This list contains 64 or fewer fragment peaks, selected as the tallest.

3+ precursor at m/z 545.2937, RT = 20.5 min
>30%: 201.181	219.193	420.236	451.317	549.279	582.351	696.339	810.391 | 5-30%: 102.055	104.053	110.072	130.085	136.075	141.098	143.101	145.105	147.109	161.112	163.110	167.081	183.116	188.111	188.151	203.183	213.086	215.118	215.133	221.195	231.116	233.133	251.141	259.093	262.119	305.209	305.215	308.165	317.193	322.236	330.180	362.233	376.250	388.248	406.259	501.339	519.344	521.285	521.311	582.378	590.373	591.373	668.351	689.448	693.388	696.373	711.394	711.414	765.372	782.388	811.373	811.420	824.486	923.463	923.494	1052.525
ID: [iTRAQ8plex]-DEFNLEMK[iTRAQ8plex] - high
Mods: an iTRAQ 8-plex tag on the N-terminus and an iTRAQ 8-plex tag on K8; Elemental formula: C58[13C]14H116N16[15N]2O22S; Intensity explained: 50%; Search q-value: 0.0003; Protein match: GS catalytic domain-containing protein (Ahy_A02g005534, A0A445E722); Position in protein: 508-515; Neutral mass: 1632.859 Da
Labelled peaks: 102.055 -> E immonium, 104.053 -> M immonium, 262.119 -> int. FN, 305.209 -> tag ion, 420.236 -> b1, 451.317 -> y1, 521.285 -> a2, 549.279 -> b2, 582.351 -> y2, 668.351 -> a3, 693.388 -> y3-18, 696.339 -> b3, 711.394 -> y3, 782.388 -> a4, 810.391 -> b4, 824.486 -> y4, 923.463 -> b5, 1052.525 -> b6

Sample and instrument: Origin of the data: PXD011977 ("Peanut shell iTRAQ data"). The sample derives from Arachis hypogaea. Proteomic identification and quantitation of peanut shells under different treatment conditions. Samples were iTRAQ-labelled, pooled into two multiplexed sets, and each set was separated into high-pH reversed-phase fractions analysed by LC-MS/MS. Experimental condition: run type: fraction series; material: shell; extract: high-pH reversed-phase peptide fraction; itraq channels: mixed treatment conditions. The enzyme used for digestion was trypsin. The data come from TripleTOF 5600.